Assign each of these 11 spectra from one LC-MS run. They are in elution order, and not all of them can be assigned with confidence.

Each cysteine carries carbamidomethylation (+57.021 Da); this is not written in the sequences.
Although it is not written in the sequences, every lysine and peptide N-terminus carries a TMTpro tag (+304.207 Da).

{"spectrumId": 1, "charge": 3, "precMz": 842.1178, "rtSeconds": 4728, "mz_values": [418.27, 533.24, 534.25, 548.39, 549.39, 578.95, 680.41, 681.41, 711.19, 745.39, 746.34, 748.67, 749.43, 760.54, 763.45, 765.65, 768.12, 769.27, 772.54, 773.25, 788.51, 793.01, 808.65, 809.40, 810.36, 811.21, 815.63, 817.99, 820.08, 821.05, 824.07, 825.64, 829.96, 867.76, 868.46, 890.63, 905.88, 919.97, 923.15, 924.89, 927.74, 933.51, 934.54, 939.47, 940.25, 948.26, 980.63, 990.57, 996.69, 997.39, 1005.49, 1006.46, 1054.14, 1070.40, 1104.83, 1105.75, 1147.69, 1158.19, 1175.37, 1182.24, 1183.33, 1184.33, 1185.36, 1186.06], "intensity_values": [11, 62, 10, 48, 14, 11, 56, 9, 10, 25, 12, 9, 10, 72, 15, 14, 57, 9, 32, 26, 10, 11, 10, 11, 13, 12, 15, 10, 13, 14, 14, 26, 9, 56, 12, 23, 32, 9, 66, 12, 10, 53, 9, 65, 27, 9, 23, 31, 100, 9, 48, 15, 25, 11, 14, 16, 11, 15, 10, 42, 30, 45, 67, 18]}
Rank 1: LFDYFPKPYPN(deam)SEAAR [confident]
Mods: deamidation on N11
Chemical formula: C107[13C]14H176N22[15N]4O32
Mass error: +0.8 ppm
Peak annotations:
418.27 b1
533.24 y5
534.25 y5 iso1
680.41 b3
681.41 b3 iso1
745.39 y7
746.34 y7 iso1
760.54 b7 2+
768.12 y11 2+
890.63 b9 2+
923.15 y13 2+
939.47 b10 2+
980.63 y14 2+
990.57 b5
996.69 b11 2+
1005.49 y9
1006.46 y9 iso1
1054.14 y15 2+
1104.83 b13 2+

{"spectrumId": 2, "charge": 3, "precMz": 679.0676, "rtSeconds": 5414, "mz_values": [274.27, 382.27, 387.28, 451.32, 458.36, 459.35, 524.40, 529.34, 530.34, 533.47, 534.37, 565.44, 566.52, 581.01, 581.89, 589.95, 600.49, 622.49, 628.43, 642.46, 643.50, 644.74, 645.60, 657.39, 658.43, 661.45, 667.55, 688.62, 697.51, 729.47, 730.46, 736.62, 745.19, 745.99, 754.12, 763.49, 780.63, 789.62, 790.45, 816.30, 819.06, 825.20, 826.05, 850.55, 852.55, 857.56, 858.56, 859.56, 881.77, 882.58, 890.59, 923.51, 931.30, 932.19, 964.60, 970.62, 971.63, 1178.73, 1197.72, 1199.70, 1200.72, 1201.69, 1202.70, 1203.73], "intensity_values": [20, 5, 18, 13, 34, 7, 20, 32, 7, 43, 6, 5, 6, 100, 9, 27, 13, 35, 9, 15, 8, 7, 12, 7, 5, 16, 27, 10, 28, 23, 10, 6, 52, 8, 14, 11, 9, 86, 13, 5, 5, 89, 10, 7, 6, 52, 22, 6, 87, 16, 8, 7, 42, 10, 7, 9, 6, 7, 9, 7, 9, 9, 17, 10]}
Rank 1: PVVYSNTIQSLAAIVR [confident]
Mods: only the fixed ones
Chemical formula: C86[13C]7H156N22[15N]2O26
Mass error: +0.6 ppm
Peak annotations:
274.27 y2
382.27 b4 2+
387.28 y3
458.36 y4
459.35 y4 iso1
529.34 y5
530.34 y5 iso1
533.47 b7 2+
581.01 b8-H2O 2+
589.95 b8 2+
600.49 b3
642.46 y6
643.50 y6 iso1
688.62 b10-H2O 2+
697.51 b10 2+
729.47 y7
730.46 y7 iso1
745.19 b11-H2O 2+
754.12 b11 2+
763.49 b4
780.63 b12-H2O 2+
789.62 b12 2+
825.20 b13 2+
850.55 b5
857.56 y8
858.56 y8 iso1
881.77 b14 2+
931.30 b15 2+
964.60 b6
970.62 y9
971.63 y9 iso1
1178.73 b8

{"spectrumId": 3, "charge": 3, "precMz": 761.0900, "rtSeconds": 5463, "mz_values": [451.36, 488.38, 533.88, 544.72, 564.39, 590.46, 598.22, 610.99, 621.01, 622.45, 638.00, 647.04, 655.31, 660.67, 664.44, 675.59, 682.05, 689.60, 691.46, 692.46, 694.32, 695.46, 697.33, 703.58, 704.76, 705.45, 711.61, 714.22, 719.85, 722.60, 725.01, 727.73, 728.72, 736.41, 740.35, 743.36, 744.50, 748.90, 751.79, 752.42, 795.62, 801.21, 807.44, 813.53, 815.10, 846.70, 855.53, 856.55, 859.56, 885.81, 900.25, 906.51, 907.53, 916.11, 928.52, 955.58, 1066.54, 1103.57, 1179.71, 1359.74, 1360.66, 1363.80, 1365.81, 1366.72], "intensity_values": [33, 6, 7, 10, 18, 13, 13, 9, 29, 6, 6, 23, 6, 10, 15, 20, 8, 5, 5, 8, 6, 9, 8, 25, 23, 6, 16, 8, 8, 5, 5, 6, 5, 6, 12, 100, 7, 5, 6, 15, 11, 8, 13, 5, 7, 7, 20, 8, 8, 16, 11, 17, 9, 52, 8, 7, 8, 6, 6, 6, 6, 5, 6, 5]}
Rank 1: FVAWM(ox)N(deam)GLSVYQIK [fairly confident]
Mods: oxidation on M5 and deamidation on N6
Chemical formula: C95[13C]14H167N19[15N]4O27S
Mass error: +0.4 ppm
Peak annotations:
451.36 y1
564.39 y2 or b7 2+
621.01 b8 2+
622.45 b3
675.59 y3-NH3
692.46 y3
714.22 b10 2+
795.62 b11 2+
855.53 y4
856.55 y4 iso1
859.56 b12 2+
906.51 y13-H2O 2+
955.58 b5

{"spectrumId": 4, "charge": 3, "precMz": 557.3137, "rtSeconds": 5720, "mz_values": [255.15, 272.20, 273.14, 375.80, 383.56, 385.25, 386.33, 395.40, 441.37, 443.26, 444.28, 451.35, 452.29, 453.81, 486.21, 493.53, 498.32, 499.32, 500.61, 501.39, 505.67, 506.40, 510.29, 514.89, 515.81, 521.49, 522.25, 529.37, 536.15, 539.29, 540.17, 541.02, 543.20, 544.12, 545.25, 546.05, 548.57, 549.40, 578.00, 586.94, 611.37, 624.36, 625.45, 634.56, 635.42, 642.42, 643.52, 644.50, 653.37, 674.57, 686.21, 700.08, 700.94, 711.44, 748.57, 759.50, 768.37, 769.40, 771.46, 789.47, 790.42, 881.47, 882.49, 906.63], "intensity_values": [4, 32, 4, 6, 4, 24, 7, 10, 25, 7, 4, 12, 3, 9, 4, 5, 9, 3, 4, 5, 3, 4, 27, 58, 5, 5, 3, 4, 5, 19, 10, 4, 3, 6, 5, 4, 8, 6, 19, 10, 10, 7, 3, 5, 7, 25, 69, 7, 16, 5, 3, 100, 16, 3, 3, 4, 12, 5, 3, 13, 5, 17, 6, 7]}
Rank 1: N(deam)GFSGLFSGLIPR [leaning]
Peak annotations:
255.15 y2-NH3
272.20 y2
385.25 y3
386.33 y3 iso1
395.40 y7 2+
441.37 b6 2+
498.32 y4
499.32 y4 iso1
514.89 b7 2+
578.00 b9-H2O 2+
586.94 b9 2+
624.36 b3
625.45 b3 iso1
642.42 y6
643.52 b10 2+
700.08 b11 2+
711.44 b4
768.37 b5
769.40 b5 iso1
789.47 y7
790.42 y7 iso1
881.47 b6
882.49 b6 iso1

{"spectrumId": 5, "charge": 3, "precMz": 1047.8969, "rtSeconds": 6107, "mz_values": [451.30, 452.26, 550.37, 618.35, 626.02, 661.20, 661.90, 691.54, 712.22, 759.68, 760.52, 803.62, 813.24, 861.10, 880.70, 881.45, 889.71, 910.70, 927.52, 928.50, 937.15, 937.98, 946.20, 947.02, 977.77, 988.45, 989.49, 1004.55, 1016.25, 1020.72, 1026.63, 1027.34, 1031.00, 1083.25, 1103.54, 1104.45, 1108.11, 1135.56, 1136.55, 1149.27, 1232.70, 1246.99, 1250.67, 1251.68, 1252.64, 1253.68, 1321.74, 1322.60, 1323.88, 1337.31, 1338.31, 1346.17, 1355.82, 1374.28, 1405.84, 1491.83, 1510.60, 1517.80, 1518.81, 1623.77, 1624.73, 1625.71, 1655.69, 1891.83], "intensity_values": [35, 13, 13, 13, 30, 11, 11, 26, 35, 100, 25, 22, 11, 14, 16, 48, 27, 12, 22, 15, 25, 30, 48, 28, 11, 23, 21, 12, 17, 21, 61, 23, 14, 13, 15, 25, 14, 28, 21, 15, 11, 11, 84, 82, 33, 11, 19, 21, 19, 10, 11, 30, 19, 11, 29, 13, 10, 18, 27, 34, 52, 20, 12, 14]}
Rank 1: YGSYN(deam)VFWTSNPGLPLLTEM(ox)VK [tentative]; alternatively YGSYNVFWTSNPGLPLLTEM(ox)VK with an M+1 precursor [doubtful]; alternatively YGSYNVFWTSN(deam)PGLPLLTEM(ox)VK [doubtful]
Peak annotations under the best match:
451.30 y1
452.26 y1 iso1
550.37 y2
626.02 y8 2+
759.68 y11 2+
813.24 b11 2+
910.70 y14 2+
927.52 y5
928.50 y5 iso1
946.20 b14 2+
1108.11 b17 2+
1135.56 y7-H2O
1232.70 y8-H2O
1250.67 y8
1251.68 y8 iso1
1322.60 b8
1337.31 b21-H2O 2+
1346.17 b21 2+
1510.60 b10
1517.80 y11
1624.73 b11
1625.71 b11 iso1
1891.83 b14

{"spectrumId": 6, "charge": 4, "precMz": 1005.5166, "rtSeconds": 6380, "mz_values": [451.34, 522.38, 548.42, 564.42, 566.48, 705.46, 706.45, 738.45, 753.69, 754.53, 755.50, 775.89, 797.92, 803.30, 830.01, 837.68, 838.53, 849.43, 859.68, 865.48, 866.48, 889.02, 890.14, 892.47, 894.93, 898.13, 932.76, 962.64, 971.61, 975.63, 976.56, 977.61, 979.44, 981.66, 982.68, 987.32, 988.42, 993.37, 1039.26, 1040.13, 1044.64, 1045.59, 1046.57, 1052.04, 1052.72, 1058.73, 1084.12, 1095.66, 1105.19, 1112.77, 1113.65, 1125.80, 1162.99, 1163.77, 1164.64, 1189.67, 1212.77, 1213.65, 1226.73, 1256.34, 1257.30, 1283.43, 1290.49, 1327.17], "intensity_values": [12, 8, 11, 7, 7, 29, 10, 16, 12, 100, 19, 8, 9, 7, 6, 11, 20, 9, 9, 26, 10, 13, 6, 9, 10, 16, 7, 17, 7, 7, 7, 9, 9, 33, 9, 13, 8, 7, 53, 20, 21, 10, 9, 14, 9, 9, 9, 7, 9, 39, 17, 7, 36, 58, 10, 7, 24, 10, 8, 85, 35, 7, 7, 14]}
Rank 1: STLVCPDCGNVSVTFDPFCYLSVPLPISHK with an M+1 precursor [fairly confident]
Mods: only the fixed ones
Chemical formula: C168[13C]14H283N39[15N]4O52S3
Peak annotations:
451.34 y1
548.42 y7 2+
705.46 b4
706.45 b4 iso1
754.53 b11 2+
775.89 y17 3+
859.68 y12 2+
865.48 b5
866.48 b5 iso1
962.64 b6 or b15-H2O 2+
971.61 b15 2+
1039.26 y15 2+
1052.04 y25 3+
1095.66 y7
1112.77 y16 2+
1162.99 y17 2+
1212.77 y18 2+
1256.34 y19 2+

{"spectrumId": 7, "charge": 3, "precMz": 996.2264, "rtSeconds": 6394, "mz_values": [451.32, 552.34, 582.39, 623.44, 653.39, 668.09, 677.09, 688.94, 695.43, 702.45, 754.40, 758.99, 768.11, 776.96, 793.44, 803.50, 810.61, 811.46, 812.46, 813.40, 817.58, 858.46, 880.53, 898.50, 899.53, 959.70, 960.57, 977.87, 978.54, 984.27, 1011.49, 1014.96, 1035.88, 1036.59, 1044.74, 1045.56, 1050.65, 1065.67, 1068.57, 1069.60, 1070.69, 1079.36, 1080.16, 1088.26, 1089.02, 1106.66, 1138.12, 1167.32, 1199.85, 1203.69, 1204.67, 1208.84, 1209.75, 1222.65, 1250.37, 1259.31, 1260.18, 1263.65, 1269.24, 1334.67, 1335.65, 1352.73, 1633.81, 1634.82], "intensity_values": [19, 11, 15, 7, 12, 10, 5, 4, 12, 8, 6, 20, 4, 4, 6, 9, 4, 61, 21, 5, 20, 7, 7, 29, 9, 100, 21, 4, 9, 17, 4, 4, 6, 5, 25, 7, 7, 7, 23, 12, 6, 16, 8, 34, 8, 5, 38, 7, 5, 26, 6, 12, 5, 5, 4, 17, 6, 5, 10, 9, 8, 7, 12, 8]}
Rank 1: ALGSDLDSSLASLVGNLGISGTTTK with an M+1 precursor [fairly confident]
Mods: only the fixed ones
Chemical formula: C116[13C]14H223N29[15N]4O45
Peak annotations:
451.32 y1
552.34 y2
653.39 y3
677.09 y11 2+
702.45 b12-H2O 2+
754.40 y4
758.99 b13-H2O 2+
768.11 b13 2+
793.44 y5-H2O
811.46 y5
812.46 y5 iso1
817.58 b14 2+ or y14-H2O 2+
880.53 y6-H2O
898.50 y6
899.53 y6 iso1
959.70 b17 2+
1011.49 y7
1044.74 b19 2+
1050.65 y8-H2O
1068.57 y8
1069.60 y8 iso1
1079.36 b20-H2O 2+
1088.26 b20 2+
1167.32 b22 2+
1208.84 b23-H2O 2+
1259.31 b24-H2O 2+
1263.65 b10
1334.67 b11
1335.65 b11 iso1
1352.73 y11
1633.81 b14
1634.82 b14 iso1

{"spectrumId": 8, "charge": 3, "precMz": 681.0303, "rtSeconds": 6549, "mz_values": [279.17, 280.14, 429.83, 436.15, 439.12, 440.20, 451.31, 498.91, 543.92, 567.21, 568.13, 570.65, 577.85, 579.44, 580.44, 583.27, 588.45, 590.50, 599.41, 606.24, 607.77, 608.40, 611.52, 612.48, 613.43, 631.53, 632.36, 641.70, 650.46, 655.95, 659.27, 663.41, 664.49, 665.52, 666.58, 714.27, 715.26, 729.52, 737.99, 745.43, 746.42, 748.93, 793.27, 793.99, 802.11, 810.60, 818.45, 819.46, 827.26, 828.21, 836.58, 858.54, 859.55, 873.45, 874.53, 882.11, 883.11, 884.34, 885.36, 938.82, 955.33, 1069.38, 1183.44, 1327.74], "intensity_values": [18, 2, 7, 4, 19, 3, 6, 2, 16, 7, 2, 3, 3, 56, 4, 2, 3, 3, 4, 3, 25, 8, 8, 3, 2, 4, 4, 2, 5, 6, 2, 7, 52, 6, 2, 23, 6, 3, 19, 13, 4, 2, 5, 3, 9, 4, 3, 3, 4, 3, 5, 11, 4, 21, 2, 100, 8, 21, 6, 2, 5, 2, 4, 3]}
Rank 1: LDVLINNAGIFQCPY [confident]
Mods: only the fixed ones
Chemical formula: C87[13C]7H146N20[15N]2O26S
Mass error: +0.8 ppm
Peak annotations:
279.17 y2
439.12 y3
440.20 y3 iso1
543.92 b7 2+
567.21 y4
568.13 y4 iso1
579.44 b8 2+
607.77 b9 2+
632.36 b3
664.49 b10 2+
714.27 y5
715.26 y5 iso1
737.99 b11 2+
745.43 b4
746.42 b4 iso1
802.11 b12 2+
827.26 y6
828.21 y6 iso1
858.54 b5
859.55 b5 iso1
873.45 b13-H2O 2+ or b13-NH3 2+
882.11 b13 2+
884.34 y7
885.36 y7 iso1
955.33 y8
1069.38 y9
1183.44 y10
1327.74 b10

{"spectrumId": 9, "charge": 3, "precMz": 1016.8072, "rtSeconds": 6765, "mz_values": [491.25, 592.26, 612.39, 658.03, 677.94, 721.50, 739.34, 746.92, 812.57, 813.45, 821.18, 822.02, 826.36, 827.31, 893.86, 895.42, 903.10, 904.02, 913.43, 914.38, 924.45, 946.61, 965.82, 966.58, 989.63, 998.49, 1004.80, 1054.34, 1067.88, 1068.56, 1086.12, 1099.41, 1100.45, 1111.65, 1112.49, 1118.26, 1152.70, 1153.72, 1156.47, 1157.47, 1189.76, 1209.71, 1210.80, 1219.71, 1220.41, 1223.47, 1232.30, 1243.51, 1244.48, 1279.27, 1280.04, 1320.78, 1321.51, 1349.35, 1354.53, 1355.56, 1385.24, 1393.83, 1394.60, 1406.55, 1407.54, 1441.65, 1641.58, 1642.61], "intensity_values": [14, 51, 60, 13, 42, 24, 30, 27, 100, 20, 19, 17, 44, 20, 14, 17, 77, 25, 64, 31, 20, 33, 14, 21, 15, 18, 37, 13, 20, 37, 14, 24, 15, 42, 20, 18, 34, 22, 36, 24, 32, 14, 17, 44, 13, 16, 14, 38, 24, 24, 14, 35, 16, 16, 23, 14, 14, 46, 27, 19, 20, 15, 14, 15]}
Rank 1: EDDFLNNAMSSLYSGWSSFTTGASR with an M+1 precursor [confident]
Mods: only the fixed ones
Chemical formula: C126[13C]7H196N32[15N]2O46S
Peak annotations:
491.25 y5
592.26 y6
612.39 b8 2+
677.94 b9 2+
739.34 y7
812.57 b12-H2O 2+
826.36 y8
827.31 y8 iso1
893.86 b13-H2O 2+
895.42 y9-H2O
903.10 b13 2+
913.43 y9
914.38 y9 iso1
924.45 b5
946.61 b14 2+
1067.88 b16 2+
1099.41 y10
1100.45 y10 iso1
1111.65 b17 2+
1156.47 y11
1157.47 y11 iso1
1219.71 b19-H2O 2+
1223.47 b8
1243.51 y12
1244.48 y12 iso1
1279.27 b20 2+
1320.78 b21-H2O 2+
1354.53 b9
1355.56 b9 iso1
1393.83 b23 2+
1406.55 y13
1407.54 y13 iso1
1441.65 b10

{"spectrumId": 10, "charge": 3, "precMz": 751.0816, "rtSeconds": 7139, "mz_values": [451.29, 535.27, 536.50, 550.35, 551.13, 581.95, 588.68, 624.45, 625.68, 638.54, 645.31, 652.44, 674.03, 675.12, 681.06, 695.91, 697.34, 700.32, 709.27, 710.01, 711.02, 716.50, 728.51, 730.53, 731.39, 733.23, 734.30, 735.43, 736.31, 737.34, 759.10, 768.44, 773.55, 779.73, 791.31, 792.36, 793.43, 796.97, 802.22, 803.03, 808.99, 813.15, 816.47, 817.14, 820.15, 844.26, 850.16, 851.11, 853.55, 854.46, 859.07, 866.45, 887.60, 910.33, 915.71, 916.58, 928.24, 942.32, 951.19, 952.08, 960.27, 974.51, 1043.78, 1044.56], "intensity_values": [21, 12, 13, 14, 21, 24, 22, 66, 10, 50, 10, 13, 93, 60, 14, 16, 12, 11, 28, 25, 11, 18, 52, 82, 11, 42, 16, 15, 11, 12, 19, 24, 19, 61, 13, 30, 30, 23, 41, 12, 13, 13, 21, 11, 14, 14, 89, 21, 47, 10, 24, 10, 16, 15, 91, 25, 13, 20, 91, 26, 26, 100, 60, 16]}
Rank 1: LDWATAEALALGSLLAQGF [tentative]
Peak annotations:
535.27 y5
638.54 b9 2+
674.03 b10 2+
730.53 b11 2+
759.10 b12 2+
792.36 y8
802.22 b13 2+
850.16 b14-H2O 2+
859.07 b14 2+
915.71 b15 2+
951.19 b16 2+
1043.78 b18 2+

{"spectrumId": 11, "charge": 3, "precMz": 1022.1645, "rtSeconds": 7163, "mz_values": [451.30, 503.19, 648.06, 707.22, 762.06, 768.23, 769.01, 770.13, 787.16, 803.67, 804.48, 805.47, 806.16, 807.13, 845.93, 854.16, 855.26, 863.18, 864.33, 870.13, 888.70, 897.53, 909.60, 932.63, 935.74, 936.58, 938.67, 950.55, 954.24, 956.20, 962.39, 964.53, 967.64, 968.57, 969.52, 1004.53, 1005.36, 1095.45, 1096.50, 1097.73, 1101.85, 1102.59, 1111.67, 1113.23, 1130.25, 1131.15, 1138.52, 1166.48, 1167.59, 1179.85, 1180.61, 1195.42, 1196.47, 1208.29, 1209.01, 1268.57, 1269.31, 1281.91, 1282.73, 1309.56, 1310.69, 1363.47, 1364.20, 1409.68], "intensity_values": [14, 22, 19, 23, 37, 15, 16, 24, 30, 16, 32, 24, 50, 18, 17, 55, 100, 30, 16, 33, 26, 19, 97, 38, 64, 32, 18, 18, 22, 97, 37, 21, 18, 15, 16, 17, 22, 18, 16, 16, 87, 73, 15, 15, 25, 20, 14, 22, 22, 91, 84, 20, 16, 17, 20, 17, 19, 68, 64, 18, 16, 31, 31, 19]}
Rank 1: AFMEALQAGADISM(ox)IGQFGVGFYSAY [fairly confident]
Mods: oxidation on M14
Chemical formula: C134[13C]7H207N29[15N]2O41S2
Mass error: +1.1 ppm
Peak annotations:
503.19 y4
707.22 y6
806.16 y7
807.13 y7 iso1
854.16 b5
863.18 y8
864.33 y8 iso1
935.74 b15 2+
1095.45 b7
1101.85 b18 2+
1130.25 b19 2+
1138.52 y10 or a8
1166.48 b8
1179.85 b20 2+
1195.42 y11
1196.47 y11 iso1
1208.29 b21 2+
1281.91 b22 2+
1363.47 b23 2+
1409.68 b11

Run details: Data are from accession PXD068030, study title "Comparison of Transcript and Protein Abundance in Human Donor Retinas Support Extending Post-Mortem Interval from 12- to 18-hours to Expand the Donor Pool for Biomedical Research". The origin of the sample is Homo sapiens. Retina punches were lysed in SDS/TEAB by bead beating and sonication, then S-Trap trypsin digested and TMTpro 16-plex labelled. The mixture was split into 20 online high-pH fractions, then run on low-pH 140-min RP LC on an Orbitrap Eclipse with SPS-MS3. The sample: material: retina (macular punch inferior to fovea); mixed in multiplex: post-mortem interval 12 h and 18 h, 7 donors; fraction: high pH fraction 34% acetonitrile. Enzymatic digestion was performed using trypsin. Measured on Orbitrap Eclipse (CID). Fragment tolerance: 0.5 m/z.